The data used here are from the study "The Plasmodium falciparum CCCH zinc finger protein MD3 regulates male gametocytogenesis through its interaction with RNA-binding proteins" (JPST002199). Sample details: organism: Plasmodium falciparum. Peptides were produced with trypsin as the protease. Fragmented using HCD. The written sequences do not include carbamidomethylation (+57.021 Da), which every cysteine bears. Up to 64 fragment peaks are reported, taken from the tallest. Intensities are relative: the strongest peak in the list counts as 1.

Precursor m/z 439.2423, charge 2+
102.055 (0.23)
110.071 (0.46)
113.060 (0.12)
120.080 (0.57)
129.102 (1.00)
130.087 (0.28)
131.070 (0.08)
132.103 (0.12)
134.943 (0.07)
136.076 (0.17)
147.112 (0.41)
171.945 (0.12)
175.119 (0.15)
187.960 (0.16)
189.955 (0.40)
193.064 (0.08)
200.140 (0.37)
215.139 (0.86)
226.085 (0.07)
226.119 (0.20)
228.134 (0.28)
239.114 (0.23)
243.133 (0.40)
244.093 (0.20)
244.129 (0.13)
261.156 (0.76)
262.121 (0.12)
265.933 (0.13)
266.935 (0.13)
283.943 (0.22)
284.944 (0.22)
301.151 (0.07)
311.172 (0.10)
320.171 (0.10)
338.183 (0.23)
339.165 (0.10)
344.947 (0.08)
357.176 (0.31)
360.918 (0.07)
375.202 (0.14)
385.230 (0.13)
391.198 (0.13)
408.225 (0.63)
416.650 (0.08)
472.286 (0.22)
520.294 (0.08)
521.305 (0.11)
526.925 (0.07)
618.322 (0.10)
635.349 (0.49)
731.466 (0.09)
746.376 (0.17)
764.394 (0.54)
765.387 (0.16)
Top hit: IENIFNK, near certain, 99%
PTMs: none
Chemical formula: C40H64N10O12
Share of listed intensity explained: 63%
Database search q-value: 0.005
Residues the ladder does not order: none
Assignments: 102.055 = imm E; 120.080 = imm F; 129.102 = y_1-H2O; 130.087 = y_1-NH3; 147.112 = y_1; 200.140 = internal NI-CO; 215.139 = a_2; 228.134 = internal NI; 243.133 = b_2; 244.093 = internal EN; 244.129 = y_2-NH3; 261.156 = y_2; 339.165 = b_3-H2O; 357.176 = b_3; 375.202 = internal NIF; 391.198 = y_3-NH3; 408.225 = y_3; 521.305 = y_4; 618.322 = y_5-NH3; 635.349 = y_5; 746.376 = y_6-H2O; 764.394 = y_6